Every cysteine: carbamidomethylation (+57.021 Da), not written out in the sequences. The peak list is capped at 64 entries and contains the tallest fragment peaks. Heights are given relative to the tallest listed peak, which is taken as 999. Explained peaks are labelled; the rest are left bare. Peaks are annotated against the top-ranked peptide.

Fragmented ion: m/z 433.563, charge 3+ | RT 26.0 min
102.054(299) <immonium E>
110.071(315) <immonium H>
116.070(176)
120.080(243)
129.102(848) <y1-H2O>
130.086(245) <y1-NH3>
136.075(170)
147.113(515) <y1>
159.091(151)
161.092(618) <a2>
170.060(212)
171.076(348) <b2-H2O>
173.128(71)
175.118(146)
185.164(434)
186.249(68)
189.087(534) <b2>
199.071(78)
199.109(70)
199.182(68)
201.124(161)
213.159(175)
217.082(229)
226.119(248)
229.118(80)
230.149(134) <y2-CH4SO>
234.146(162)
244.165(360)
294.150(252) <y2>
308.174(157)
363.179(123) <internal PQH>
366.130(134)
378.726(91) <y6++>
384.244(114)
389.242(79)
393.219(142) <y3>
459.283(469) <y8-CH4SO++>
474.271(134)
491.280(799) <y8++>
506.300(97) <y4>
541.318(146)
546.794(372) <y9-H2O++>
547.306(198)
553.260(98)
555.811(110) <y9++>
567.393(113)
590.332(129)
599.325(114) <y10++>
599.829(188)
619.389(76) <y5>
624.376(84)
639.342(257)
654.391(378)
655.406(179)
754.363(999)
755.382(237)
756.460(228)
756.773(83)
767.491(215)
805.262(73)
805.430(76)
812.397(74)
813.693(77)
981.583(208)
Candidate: TSEPQHLLVM(ox)K
Posterior probability: 0.99
PTMs: oxidation on M10
Chemical formula: C56H95N15O18S
Bonds covered: 9 of 10
Protein: Sodium/potassium-transporting ATPase subunit alpha-1 (ATP1A1, P05023)
Species: Homo sapiens
Neutral mass: 1297.667 Da
Residues the ladder does not order: P4-Q5

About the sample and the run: The sample originates from Homo sapiens. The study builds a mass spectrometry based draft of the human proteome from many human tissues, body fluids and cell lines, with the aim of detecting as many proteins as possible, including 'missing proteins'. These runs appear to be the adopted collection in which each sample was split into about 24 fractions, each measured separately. How were the ions fragmented? By HCD.